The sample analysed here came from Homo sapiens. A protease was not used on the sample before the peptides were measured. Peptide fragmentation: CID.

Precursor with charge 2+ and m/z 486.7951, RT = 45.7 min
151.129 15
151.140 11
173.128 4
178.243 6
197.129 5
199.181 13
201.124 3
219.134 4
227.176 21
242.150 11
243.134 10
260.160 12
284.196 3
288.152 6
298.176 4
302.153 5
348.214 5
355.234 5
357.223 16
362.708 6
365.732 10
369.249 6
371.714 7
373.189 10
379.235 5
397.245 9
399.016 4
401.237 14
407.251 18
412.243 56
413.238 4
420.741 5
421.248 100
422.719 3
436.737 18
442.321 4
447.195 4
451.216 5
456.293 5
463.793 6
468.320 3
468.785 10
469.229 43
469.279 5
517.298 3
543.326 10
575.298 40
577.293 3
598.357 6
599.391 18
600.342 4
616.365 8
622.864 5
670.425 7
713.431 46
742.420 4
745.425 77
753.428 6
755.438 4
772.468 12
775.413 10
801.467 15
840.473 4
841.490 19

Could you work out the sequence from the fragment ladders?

The precursor at m/z 486.7951, charge 2+, has a neutral mass of 971.576 Da.

y series, C-terminal residue first, counted from water plus a proton (19.018):
y2 260.160: +241.142 = a gap (could be L/I + Q, in either order)
y 517.298: +257.138 = a gap (could be E + K, or R + T, in either order)
y 616.365: +99.067 = V
y 772.468: +156.103 = R
Step from the final y ion to the whole peptide (MH+): 200.11 = a gap (could be L/I + S, or T + V, in either order)

Reading the b ions from the N-terminus, with a proton (1.007) as the start:
b2 201.124: +200.117 = a gap (could be L/I + S, or T + V, in either order)
b3 357.223: +156.099 = R
b4 456.293: +99.070 = V
b5 543.326: +87.033 = S
b6 600.342: +57.016 = G
b7 713.431: +113.089 = L/I
b8 841.490: +128.059 = Q
From the final b ion to the whole peptide (MH+ minus water): 113.08 = L/I

Reading, N- to C-terminus: {200.117}RVSGLQL (unresolved stretches are given as masses). Each L may be isoleucine.

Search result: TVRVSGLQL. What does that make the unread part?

200.117: TV, 200.116 by calculation
Peptide mass: 971.576 Da (calculated).

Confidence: near certain
Fragment ions: 421.248 (b8²⁺), 412.243 (b8-H2O²⁺), 713.431 (b7), 841.490 (b8), 357.223 (b3), 260.160 (y2), 772.468 (y7), 242.150 (y2-H2O), 543.326 (b5), 243.134 (y2-NH3), 616.365 (y6), 598.357 (y6-H2O), 355.234 (y3-H2O), 456.293 (b4), 348.214 (b7-H2O²⁺), 173.128 (a2), 755.438 (y7-NH3), 413.238 (y4-NH3), 600.342 (b6), 201.124 (b2), 517.298 (y5)